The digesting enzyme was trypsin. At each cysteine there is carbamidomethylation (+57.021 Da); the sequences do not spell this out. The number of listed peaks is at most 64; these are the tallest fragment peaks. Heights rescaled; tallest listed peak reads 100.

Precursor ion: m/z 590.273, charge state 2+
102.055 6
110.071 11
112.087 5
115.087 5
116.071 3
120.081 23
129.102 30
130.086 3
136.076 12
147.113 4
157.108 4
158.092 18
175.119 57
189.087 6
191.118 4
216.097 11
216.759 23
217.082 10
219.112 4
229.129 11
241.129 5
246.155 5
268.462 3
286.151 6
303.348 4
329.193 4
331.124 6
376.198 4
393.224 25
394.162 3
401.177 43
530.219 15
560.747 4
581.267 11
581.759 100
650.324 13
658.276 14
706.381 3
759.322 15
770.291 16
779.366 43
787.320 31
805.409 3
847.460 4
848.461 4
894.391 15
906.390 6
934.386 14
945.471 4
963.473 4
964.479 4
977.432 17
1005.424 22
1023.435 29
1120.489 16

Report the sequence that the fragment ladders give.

The precursor at m/z 590.273 with charge 2+ has a neutral mass of 1178.531 Da.

Here is the y series, read from the C-terminus and starting from water plus a proton (19.018):
y1 175.119: +156.101 = R
y2 246.155: +71.036 = A
y3 393.224: +147.069 = F
y5 650.324: +257.100 = a gap, perhaps A + W, or C(+57.02) + P, or E + Q
y6 779.366: +129.042 = E
y7 894.391: +115.025 = D
y8 1023.435: +129.044 = E
What remains between the final y ion and the whole peptide (MH+)? 156.10 = R

b series, N-terminal end first, starting from the mass of a proton (1.007):
b2 286.151: +285.144 = a gap, perhaps E + R, or V + W
b3 401.177: +115.026 = D
b4 530.219: +129.042 = E
b5 658.276: +128.057 = Q
b6 787.320: +129.044 = E
b7 934.386: +147.066 = F
b8 1005.424: +71.038 = A
Last b -> MH+ - H2O (whole peptide): 156.10 = R

The peptide in the match is REDEQEFAR, at 1178.532 Da by calculation.

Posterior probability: 99%
Labelled peaks:
* 102.055 = immonium E
* 112.087 = immonium R-NH3
* 120.081 = immonium F
* 157.108 = y1-H2O
* 158.092 = y1-NH3
* 175.119 = y1
* 191.118 = int(FA-CO)
* 219.112 = int(FA)
* 229.129 = y2-NH3
* 246.155 = y2
* 286.151 = b2
* 376.198 = y3-NH3
* 393.224 = y3
* 394.162 = b6++
* 401.177 = b3
* 530.219 = b4
* 581.267 = p-H2O++
* 581.759 = p-NH3++
* 650.324 = y5
* 658.276 = b5
* 759.322 = a6
* 770.291 = b6-NH3
* 779.366 = y6
* 787.320 = b6
* 894.391 = y7
* 906.390 = a7
* 934.386 = b7
* 977.432 = a8
* 1005.424 = b8
* 1023.435 = y8